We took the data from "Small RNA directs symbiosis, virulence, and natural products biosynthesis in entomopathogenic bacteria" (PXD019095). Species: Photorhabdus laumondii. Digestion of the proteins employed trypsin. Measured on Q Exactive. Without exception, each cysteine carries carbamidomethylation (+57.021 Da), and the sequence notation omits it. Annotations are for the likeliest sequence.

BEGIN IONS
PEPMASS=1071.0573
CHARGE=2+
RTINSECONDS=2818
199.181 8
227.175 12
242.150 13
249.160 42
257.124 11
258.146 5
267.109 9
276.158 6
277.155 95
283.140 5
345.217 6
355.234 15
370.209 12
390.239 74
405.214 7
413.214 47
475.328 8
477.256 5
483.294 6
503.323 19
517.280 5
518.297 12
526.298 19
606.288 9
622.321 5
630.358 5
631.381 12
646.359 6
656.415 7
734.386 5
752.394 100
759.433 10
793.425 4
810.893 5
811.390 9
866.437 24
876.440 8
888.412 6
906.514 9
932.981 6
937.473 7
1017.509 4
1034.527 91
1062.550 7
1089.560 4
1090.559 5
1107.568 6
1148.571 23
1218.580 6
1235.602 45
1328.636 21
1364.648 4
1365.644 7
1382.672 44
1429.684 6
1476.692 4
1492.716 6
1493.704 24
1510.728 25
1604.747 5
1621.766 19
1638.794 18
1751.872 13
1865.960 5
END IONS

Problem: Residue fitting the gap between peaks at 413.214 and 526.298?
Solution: The separation is 113.084, consistent with leucine or isoleucine (L/I) at residue mass 113.084.

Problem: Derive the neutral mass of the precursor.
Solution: The m/z less the proton mass (1.00728), all multiplied by 2, is 2140.100 Da.

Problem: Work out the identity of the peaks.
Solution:
y2 +EK: 276.158
y3 +H: 413.214
y4 +I: 526.298
y6 +PE: 752.394
y7 +N: 866.437
y8 +A: 937.473
y9 +P: 1034.527
y10 +N: 1148.571
y11 +S: 1235.602
y12 +F: 1382.672
y13 +Q: 1510.728
y14 +Q: 1638.794
y15 +L: 1751.872
y15^2: 876.440
y16^2 +I: 932.981
b2 +YI: 277.155
b3 +I: 390.239
b4 +L: 503.323
b5 +Q: 631.381
b6 +Q: 759.433
b7 +F: 906.514
b16: 1865.960
y2-18: 258.146
y6-18: 734.386
y9-17: 1017.509
y11-17: 1218.580
y12-18: 1364.648
y12-17: 1365.644
y13-18: 1492.716
y13-17: 1493.704
y14-17: 1621.766
y14-18^2: 810.893
y14-17^2: 811.390
b9-17: 1090.559
a2: 249.160
a4: 475.328
prec-17^2: 1062.550
internal II-28: 199.181
internal II: 227.175
internal LQ: 242.150
internal QQ: 257.124
internal HE: 267.109
internal NPA: 283.140
internal ILQ: 355.234
internal LQQ: 370.209
internal ILQQ: 483.294
internal LQQF: 517.280
internal PEIHE: 606.288
internal PANPEI: 622.321

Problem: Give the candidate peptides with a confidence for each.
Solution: YIILQQFSNPANPEIHEK (confidence 99%)